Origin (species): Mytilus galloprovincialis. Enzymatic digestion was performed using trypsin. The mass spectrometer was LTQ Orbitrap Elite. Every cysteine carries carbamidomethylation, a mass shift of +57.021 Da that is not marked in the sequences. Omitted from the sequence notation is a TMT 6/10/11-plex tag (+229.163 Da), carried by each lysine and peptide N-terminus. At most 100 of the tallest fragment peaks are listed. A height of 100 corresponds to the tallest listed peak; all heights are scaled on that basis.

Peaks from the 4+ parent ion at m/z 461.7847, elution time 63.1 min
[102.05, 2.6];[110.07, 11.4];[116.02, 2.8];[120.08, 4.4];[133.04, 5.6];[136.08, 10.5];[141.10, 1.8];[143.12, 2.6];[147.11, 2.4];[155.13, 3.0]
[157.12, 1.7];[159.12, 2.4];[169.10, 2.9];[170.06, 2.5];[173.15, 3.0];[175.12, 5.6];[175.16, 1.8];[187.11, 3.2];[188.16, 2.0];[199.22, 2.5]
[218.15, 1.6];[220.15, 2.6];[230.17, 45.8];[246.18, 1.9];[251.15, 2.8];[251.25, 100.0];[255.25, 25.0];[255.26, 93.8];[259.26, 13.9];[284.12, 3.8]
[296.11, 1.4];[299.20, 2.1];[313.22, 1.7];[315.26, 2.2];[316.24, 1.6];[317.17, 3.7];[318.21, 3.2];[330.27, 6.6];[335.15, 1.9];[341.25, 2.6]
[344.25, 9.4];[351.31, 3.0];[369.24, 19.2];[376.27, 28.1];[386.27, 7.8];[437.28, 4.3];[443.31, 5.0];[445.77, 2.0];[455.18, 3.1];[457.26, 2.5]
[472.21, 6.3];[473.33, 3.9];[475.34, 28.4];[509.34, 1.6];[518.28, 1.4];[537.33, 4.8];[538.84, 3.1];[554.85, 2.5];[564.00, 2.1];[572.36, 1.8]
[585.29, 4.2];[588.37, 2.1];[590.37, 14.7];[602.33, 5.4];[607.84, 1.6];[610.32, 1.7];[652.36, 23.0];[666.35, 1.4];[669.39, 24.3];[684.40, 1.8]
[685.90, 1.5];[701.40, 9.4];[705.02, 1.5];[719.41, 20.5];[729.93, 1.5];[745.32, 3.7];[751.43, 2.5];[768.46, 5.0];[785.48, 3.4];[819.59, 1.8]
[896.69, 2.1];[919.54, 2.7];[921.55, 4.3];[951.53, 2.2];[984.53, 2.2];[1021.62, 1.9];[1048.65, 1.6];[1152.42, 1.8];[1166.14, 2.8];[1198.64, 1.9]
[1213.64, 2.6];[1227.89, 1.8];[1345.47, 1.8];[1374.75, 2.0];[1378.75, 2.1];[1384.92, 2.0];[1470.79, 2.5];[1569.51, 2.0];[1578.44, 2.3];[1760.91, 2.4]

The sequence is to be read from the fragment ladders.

The uncharged mass of the precursor at m/z 461.7847 (4+) is 1843.110 Da.

y ladder as read from the C-terminus, with water plus a proton (19.018) as the base:
y1 376.27: +357.25 = K(+229.16)
y2 475.34: +99.07 = V
y3 590.37: +115.03 = D
y4 719.41: +129.04 = E
How far from the last y ion to MH+? 1124.71 = residues left unassigned

b ions in order from the N-terminus, measured from a proton (1.007):
b1 386.27: +385.26 = R with the terminal +229.16
b(n) 669.39: +283.12 = possibly P + W
b(n) 768.46: +99.07 = V

Across the two ladders, b 768.46 to the complement of y 719.41: 357.25 = K(+229.16)

These steps get as far as R{283.12}VKEDVK, leaving the gaps open.

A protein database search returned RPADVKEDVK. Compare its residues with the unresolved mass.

283.12: PAD, 283.117 by calculation
Total: 1843.114 Da calculated, 1843.110 Da from the precursor.

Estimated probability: 99%
Assigned peaks:
| m/z | ion |
|---|---|
| 376.27 | y1 |
| 475.34 | y2 |
| 590.37 | y3 |
| 719.41 | y4 |
| 538.84 | y5++ |
| 588.37 | y6++ |
| 729.93 | y9++ |
| 386.27 | b1 |
| 669.39 | b4 |
| 768.46 | b5 |
| 457.26 | b8+++ |
| 572.36 | y3-H2O |
| 701.40 | y4-H2O |
| 537.33 | b3-NH3 |
| 652.36 | b4-NH3 |
| 751.43 | b5-NH3 |
| 554.85 | b6-NH3++ |
| 284.12 | internal-PAD |
| 602.33 | internal-KED |
| 102.05 | Imm-E |
| 230.17 | intact tag |